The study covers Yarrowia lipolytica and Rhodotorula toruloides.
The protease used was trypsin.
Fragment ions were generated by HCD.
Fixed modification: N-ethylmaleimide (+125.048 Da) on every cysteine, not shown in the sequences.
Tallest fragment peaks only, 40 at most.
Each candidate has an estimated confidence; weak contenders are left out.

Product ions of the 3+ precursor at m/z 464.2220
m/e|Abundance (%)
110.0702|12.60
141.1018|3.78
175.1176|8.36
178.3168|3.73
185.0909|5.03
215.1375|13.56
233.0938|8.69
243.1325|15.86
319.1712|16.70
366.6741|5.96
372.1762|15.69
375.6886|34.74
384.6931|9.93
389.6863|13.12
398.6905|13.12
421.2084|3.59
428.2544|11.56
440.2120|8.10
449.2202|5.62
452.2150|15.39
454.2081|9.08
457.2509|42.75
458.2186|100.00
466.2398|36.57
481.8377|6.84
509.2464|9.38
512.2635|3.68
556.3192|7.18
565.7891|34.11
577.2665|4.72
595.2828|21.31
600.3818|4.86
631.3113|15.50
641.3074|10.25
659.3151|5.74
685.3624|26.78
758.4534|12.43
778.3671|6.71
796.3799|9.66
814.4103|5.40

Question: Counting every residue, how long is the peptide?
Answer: A total of 11 residues.

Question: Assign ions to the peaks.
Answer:
175.1176 → y1
319.1712 → y3
466.2398 → y4
595.2828 → y5
366.6741 → y6²⁺
509.2464 → y8²⁺
565.7891 → y9²⁺
631.3113 → y10²⁺
421.2084 → y10³⁺
659.3151 → b5
796.3799 → b6
398.6905 → b6²⁺
449.2202 → y4-NH3
577.2665 → y5-H2O
512.2635 → b4-H2O
641.3074 → b5-H2O
778.3671 → b6-H2O
389.6863 → b6-H2O²⁺
454.2081 → b7-H2O²⁺
233.0938 → a2
458.2186 → precursor-H2O³⁺
110.0702 → Imm-H

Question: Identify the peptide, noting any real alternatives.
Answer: EMIREHEFGSR
Assignment confidence: 99%
Other contenders: none